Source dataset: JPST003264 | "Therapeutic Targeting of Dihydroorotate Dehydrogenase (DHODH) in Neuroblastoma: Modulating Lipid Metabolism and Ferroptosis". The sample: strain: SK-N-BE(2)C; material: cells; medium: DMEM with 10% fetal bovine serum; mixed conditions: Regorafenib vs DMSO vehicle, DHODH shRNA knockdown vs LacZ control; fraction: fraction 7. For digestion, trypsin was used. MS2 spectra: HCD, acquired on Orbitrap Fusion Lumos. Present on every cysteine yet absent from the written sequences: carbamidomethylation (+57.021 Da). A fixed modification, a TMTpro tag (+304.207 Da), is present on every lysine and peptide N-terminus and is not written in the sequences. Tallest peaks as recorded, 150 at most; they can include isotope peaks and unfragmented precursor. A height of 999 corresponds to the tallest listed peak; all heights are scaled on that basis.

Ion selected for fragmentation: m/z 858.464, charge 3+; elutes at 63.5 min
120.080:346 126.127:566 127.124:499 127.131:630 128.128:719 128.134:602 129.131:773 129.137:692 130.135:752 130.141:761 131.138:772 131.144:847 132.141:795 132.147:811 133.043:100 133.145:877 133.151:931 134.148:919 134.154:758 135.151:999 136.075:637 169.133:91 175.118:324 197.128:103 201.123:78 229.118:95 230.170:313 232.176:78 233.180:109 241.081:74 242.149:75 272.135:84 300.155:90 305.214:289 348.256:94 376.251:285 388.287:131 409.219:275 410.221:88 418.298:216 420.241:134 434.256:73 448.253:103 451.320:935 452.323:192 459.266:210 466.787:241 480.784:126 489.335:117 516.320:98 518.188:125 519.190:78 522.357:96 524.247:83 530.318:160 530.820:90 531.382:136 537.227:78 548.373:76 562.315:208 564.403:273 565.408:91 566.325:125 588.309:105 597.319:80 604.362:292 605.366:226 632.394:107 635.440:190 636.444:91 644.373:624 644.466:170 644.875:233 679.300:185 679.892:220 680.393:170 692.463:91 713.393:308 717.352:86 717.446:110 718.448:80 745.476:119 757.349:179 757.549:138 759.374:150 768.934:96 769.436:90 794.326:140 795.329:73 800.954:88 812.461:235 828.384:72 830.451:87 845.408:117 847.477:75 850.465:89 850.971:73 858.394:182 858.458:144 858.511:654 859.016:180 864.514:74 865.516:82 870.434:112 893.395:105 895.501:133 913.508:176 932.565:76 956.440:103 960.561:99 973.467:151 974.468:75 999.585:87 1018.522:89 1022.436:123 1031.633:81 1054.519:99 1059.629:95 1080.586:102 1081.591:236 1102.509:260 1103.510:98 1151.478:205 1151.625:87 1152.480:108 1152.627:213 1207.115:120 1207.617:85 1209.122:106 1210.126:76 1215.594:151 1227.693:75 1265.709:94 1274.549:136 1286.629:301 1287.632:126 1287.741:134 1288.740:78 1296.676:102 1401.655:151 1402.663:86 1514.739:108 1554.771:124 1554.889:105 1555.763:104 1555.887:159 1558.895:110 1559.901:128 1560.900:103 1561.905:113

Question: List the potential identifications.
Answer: RTPMGIVLDALEQQEEGINR (prob. 0.90)

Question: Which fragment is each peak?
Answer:
126.127,reporter ion
127.124,reporter ion
127.131,reporter ion
128.128,reporter ion
128.134,reporter ion
129.131,reporter ion
129.137,reporter ion
130.135,reporter ion
130.141,reporter ion
131.138,reporter ion
131.144,reporter ion
132.141,reporter ion
132.147,reporter ion
133.145,reporter ion
133.151,reporter ion
134.148,reporter ion
134.154,reporter ion
135.151,reporter ion
175.118,y1
272.135,y2-NH3
300.155,internal-LDA
305.214,cleaved tag
459.266,y4
480.784,b6++
530.318,b7++
530.820,b7++ isotope
588.309,y5
644.373,b9++
644.875,b9++ isotope
679.892,b10++
680.393,b10++ isotope
717.352,y6
800.954,b12++
828.384,y7-NH3
830.451,b5-NH3
845.408,y7
847.477,b5
858.458,parent+++
932.565,a6
956.440,y8-NH3
960.561,b6
973.467,y8
974.468,y8 isotope
1031.633,a7
1059.629,b7
1102.509,y9
1103.510,y9 isotope
1215.594,y10
1286.629,y11
1287.632,y11 isotope
1287.741,b9
1288.740,b9 isotope
1401.655,y12
1402.663,y12 isotope
1514.739,y13

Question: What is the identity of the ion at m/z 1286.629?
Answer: The ion y11 gives the peak at m/z 1286.629; it corresponds to the last 11 residues (ALEQQEEGINR), charge 1+.

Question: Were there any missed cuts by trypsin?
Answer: Yes; the enzyme missed 1, after R1.

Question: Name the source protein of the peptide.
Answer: PRA1 family protein 3 (ARL6IP5, O75915), residues 159 to 178.